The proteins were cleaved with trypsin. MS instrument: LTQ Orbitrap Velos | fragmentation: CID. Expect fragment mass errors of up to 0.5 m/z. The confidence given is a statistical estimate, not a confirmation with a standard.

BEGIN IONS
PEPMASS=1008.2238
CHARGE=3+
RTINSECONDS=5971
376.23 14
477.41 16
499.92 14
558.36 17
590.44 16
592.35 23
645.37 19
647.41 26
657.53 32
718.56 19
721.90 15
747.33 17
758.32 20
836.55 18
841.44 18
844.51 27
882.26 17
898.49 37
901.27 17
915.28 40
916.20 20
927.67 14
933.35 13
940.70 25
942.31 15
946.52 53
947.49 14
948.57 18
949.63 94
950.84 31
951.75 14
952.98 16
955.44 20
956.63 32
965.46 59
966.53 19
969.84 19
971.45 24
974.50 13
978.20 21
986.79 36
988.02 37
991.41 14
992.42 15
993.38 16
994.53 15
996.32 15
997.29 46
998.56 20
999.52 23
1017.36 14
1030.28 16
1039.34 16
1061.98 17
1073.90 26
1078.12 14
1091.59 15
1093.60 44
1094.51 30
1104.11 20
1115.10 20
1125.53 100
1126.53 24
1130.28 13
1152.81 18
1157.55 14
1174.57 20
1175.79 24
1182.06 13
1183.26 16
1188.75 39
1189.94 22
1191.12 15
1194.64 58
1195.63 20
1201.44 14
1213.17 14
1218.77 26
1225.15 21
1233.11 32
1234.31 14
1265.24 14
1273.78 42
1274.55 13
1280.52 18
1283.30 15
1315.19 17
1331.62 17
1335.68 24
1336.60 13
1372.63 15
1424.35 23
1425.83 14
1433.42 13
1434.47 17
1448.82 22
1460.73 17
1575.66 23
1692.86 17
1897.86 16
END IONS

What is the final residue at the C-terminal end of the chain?
The residue is lysine (K).

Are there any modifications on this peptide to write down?
Yes (a TMT 6/10/11-plex tag on the N-terminus, N-ethylmaleimide on C18 and a TMT 6/10/11-plex tag on K23).

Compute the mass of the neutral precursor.
First m/z − 1.00728, then × 3: 3021.650 Da.

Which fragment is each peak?
y1 = 376.23, y2 = 477.41, y3 = 590.44, y4 = 647.41, y5 = 718.56, y6 = 946.52, y7 = 1093.60, y8 = 1194.64, y9 = 1331.62, y10 = 1460.73, y12²⁺ = 844.51, y13²⁺ = 901.27, y14²⁺ = 949.63, y17²⁺ = 1091.59, y20²⁺ = 1233.11, b3 = 558.36, b4 = 645.37, b6 = 841.44, b7 = 898.49, b9 = 1125.53, b11 = 1335.68, b12 = 1448.82, b15²⁺ = 915.28, b16²⁺ = 965.46, b17²⁺ = 1039.34, b19²⁺ = 1188.75, b21²⁺ = 1273.78, b16-H2O²⁺ = 956.63, b22-H2O²⁺ = 1315.19, y6+i = 947.49, y7+i = 1094.51, b9+i = 1126.53, y8+i = 1195.63, b11+i = 1336.60

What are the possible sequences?
(+229.16)-NLTSPVGVQPILNEHTFC(+125.05)AGLTK(+229.16)
Confidence in the match: 99%
Next best: nothing close

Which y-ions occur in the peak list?
y1, y2, y3, y4, y5, y6, y7, y8, y9, y10, y12, y13, y14, y17 and y20.